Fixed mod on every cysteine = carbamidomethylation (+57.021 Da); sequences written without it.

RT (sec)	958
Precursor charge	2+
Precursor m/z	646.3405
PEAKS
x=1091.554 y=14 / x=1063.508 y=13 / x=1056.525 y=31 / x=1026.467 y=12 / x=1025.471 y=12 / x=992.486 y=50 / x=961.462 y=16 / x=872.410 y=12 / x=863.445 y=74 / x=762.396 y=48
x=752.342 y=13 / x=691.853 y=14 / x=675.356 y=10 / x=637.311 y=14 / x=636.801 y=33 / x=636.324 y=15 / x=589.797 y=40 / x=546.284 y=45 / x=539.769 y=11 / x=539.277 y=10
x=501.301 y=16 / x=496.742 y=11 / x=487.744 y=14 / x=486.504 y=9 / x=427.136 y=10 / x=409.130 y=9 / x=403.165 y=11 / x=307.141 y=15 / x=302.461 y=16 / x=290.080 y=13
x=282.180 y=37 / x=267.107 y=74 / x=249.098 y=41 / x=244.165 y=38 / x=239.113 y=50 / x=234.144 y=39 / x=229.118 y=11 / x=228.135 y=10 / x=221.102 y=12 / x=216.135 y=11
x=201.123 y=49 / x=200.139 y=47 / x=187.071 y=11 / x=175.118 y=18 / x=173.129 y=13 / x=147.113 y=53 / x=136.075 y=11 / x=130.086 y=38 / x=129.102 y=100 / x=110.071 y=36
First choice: LSVETSSSPEKK [near certain, 99%]
Modified residues: none | Elemental formula: C54H94N14O22 | Error: -0.2 ppm | Backbone bonds with an ion: 7 of 11 | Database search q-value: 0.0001 | Source protein: Golgi resident protein GCP60 (100121026, A0A7M7G640) | Location: 19-30
Fragment assignments: 129.102 (y1-H2O), 863.445 (y8), 147.113 (y1), 992.486 (y9), 201.123 (b2), 762.396 (y7), 546.284 (y10 2+), 589.797 (y11 2+), 130.086 (y1-NH3), 282.180 (b3-H2O), 501.301 (y4), 1091.554 (y10), 487.744 (y9-H2O 2+), 173.129 (a2), 496.742 (y9 2+)

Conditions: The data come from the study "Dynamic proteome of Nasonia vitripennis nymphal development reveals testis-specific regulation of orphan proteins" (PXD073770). Sample from Nasonia vitripennis. The peptides result from digestion with trypsin. Spectra were acquired on Q Exactive HF.